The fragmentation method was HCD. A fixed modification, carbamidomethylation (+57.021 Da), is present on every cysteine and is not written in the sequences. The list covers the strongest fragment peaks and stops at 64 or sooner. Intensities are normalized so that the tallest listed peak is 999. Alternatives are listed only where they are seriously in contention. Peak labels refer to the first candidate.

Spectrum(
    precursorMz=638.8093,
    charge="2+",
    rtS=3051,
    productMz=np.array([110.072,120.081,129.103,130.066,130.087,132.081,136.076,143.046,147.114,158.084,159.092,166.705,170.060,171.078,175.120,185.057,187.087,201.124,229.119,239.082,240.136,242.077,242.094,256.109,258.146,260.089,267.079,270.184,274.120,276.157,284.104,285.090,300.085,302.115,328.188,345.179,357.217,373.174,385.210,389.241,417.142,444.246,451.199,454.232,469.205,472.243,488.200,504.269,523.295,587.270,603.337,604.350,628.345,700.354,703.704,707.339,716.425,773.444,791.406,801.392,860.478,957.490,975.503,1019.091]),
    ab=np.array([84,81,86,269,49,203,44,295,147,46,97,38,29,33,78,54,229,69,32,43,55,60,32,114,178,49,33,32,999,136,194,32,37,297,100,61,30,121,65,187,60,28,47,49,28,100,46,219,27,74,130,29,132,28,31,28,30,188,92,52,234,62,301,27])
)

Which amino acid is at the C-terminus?
Lysine (K)

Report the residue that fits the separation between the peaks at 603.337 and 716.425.
Gap: 113.088 | Match: leucine or isoleucine (L/I) | Residue mass: 113.084

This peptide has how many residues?
A total of 11 residues.

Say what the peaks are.
* 147.114 = y1
* 276.157 = y2
* 389.241 = y3
* 504.269 = y4
* 603.337 = y5
* 716.425 = y6
* 773.444 = y7
* 860.478 = y8
* 975.503 = y9
* 302.115 = b2
* 417.142 = b3
* 129.103 = y1-H2O
* 130.087 = y1-NH3
* 258.146 = y2-H2O
* 957.490 = y9-H2O
* 284.104 = b2-H2O
* 274.120 = a2
* 201.124 = internal-DI-CO
* 229.119 = internal-DI
* 242.077 = internal-DSG-H2O
* 260.089 = internal-DSG
* 270.184 = internal-GLV
* 328.188 = internal-LVD
* 357.217 = internal-SGLV
* 373.174 = internal-DSGL
* 385.210 = internal-GLVD
* 159.092 = W immonium

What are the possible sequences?
DWDSGLVDIEK
Conf.: firm